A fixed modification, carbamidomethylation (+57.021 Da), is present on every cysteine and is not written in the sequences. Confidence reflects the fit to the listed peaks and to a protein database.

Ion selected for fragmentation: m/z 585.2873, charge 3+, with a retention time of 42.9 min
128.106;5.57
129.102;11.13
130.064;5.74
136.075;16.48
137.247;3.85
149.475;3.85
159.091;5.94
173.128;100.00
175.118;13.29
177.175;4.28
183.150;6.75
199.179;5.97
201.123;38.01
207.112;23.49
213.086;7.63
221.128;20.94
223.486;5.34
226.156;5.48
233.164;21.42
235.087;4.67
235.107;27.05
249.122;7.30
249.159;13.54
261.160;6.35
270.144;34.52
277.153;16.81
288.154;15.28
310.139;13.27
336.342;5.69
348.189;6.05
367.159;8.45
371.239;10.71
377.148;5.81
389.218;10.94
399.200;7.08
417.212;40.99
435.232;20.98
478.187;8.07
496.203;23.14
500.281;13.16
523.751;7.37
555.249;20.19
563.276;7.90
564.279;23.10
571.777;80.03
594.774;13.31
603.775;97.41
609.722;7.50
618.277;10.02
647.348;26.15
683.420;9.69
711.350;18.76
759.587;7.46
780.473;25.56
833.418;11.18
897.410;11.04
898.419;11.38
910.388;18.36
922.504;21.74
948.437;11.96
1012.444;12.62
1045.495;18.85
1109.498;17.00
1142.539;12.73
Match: SISFIPPDGEFELM(+15.99)R
Match probability: 99%
Other contenders: n/a
Modifications: oxidation on M14
Chemical formula: C79H120N18O25S
Monoisotopic mass: 1752.8393 Da
Precursor mass error: +0.5 ppm
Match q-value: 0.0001
From protein: AP-2 complex subunit mu (Ap2m1, P84091)
Protein's organism: Mus musculus
Residues the ladder does not order: S1-I2, F4-I5, G9-E10, E12-M14
Fragment assignments: 173.128 -> a2, 175.118 -> y1, 201.123 -> b2, 207.112 -> int. SF-CO, 213.086 -> int. PD, 233.164 -> int. FI-CO, 235.107 -> int. SF, 261.160 -> int. FI, 270.144 -> b3-H2O, 288.154 -> b3, 310.139 -> int. PPD, 348.189 -> int. ISF, 367.159 -> int. PPDG, 371.239 -> y3-CH4SO, 417.212 -> b4-H2O, 496.203 -> int. PPDGE, 500.281 -> y4-CH4SO, 555.249 -> y9^2+, 564.279 -> y4, 571.777 -> y10-CH4SO^2+, 594.774 -> y10-H2O^2+, 603.775 -> y10^2+, 647.348 -> y5-CH4SO, 711.350 -> y5, 833.418 -> y7-CH4SO, 897.410 -> y7, 898.419 -> y7 isotope, 948.437 -> y8-CH4SO, 1012.444 -> y8, 1045.495 -> y9-CH4SO, 1109.498 -> y9, 1142.539 -> y10-CH4SO

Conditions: Sample organism: Mus musculus. The sample: strain: B16F10; material: cells; genotype: stable expression of TurboID-MFN2; extract: streptavidin pull-down of biotinylated proteins. The peptides result from digestion with trypsin. Acquired on Q Exactive with HCD.